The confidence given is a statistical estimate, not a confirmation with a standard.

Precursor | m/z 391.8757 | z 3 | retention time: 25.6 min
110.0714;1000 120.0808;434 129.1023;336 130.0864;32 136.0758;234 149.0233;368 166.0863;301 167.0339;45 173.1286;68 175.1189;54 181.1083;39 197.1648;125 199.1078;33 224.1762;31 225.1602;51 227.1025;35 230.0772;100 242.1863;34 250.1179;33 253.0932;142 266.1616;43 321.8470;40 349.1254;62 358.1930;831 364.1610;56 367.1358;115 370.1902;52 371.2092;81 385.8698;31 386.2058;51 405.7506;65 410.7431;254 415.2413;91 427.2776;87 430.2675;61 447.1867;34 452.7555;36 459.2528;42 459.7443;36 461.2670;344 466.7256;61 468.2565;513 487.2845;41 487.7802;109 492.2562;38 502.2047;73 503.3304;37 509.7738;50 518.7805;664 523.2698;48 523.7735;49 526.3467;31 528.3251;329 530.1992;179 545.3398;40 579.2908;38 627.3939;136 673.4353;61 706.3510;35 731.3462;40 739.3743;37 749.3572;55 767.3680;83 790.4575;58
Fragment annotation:
m/z 461.2670: y7^2
m/z 518.7805: y8^2 +D
m/z 253.0932: b2 +HD
m/z 367.1358: b3 +N
m/z 530.1992: b4 +Y
m/z 415.2413: y3-17
m/z 528.3251: y4-17
m/z 627.3939: y5-17
m/z 790.4575: y6-17
m/z 452.7555: y7-17^2
m/z 509.7738: y8-18^2
m/z 349.1254: b3-18
m/z 502.2047: a4
m/z 385.8698: precursor-18^3
m/z 230.0772: DN internal
m/z 110.0714: imm H
m/z 136.0758: imm Y
Candidate sequences:
  HDNYVIRRT (0.99)
Chemical formula: C50H80N18O15
Matched intensity: 42%
Backbone bonds with an ion: 4 of 8
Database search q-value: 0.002
Source protein: Carbamoyl-phosphate synthase [ammonia], mitochondrial (CPS1, P31327)
Residues: 1447-1455
Observed mass: 1172.605 Da
Order not fixed by the main ion series: V5-T9

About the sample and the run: The material is from Homo sapiens. Sample conditions: extract: HLA-I bound peptides (immunoprecipitation). The peptides were analyzed without enzymatic digestion. Instrument: Orbitrap Fusion Lumos (fragmentation by HCD).